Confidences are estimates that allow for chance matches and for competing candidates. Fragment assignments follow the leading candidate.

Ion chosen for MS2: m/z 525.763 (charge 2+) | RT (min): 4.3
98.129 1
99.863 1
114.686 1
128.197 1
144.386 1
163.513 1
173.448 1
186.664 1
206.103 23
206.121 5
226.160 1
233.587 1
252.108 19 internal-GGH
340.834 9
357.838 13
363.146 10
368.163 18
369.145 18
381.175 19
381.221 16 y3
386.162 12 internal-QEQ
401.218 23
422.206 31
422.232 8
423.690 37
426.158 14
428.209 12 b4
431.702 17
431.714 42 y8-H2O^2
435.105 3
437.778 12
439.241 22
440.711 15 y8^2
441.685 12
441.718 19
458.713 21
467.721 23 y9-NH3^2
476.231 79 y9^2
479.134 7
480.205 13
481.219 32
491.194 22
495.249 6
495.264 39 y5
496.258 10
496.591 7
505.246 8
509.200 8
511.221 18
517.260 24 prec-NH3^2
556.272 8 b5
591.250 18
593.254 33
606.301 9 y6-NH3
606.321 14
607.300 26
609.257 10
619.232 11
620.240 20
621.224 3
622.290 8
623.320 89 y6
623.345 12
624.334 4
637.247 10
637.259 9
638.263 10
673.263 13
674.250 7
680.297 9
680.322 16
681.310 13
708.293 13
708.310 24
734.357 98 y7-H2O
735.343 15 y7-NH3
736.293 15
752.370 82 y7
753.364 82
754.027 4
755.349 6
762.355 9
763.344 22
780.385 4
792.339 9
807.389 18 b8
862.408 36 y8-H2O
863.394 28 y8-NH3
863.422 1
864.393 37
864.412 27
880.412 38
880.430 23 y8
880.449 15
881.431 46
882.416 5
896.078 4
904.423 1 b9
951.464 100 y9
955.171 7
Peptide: VAQEQGGHPK (confidence 99%)
Modified residues: none; Chemical formula: C44H71N15O15; Calculated mass: 1049.5254 Da; From protein: Myosin-14 (MYH14, Q7Z406); Protein's organism: Homo sapiens; Precursor neutral mass: 1049.511 Da; Residues the ladder does not order: none

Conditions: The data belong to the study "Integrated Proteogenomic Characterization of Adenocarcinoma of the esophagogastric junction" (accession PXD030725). Sample source (organism): Homo sapiens. Experimental condition: material: esophagogastric junction tissue. The digestion used trypsin. These spectra were measured on autoflex.